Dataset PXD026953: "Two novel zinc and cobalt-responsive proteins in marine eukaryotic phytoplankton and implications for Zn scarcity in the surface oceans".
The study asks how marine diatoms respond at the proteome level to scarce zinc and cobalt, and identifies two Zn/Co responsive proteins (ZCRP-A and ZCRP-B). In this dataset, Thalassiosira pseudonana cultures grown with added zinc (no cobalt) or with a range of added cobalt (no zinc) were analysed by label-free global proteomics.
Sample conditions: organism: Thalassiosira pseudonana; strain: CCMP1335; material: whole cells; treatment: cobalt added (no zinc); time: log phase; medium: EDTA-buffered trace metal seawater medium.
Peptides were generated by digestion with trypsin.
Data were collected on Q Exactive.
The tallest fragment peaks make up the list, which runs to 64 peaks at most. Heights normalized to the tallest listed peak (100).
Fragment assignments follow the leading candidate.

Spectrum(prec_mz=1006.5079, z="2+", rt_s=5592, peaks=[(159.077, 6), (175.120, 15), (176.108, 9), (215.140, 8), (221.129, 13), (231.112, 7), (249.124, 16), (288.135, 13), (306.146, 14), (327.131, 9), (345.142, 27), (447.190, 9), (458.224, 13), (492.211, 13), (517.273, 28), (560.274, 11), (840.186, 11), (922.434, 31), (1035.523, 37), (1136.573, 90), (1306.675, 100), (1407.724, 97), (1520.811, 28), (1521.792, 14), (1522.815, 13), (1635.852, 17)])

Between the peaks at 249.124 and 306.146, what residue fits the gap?
The step is 57.022; glycine (G) has residue mass 57.021 and matches it.

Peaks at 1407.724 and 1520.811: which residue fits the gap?
The gap comes to 113.087. The residue that fits is leucine or isoleucine (L/I), residue mass 113.084.

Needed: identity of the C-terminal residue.
R, that is, arginine.

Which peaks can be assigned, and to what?
y1 at 175.120; y4 at 517.273; y7 at 922.434; y8 at 1035.523; y9 at 1136.573; y11 at 1306.675; y12 at 1407.724; y13 at 1520.811; y14 at 1635.852; b2 at 249.124; b3 at 306.146; b5 at 492.211; y9-NH3(2+) at 560.274; b2-H2O at 231.112; b3-H2O at 288.135; a2 at 221.129; TG internal at 159.077; IT internal at 215.140; TGAD internal at 345.142

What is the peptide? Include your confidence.
- FTGADITGLTLNQYQVDR: secure, 99%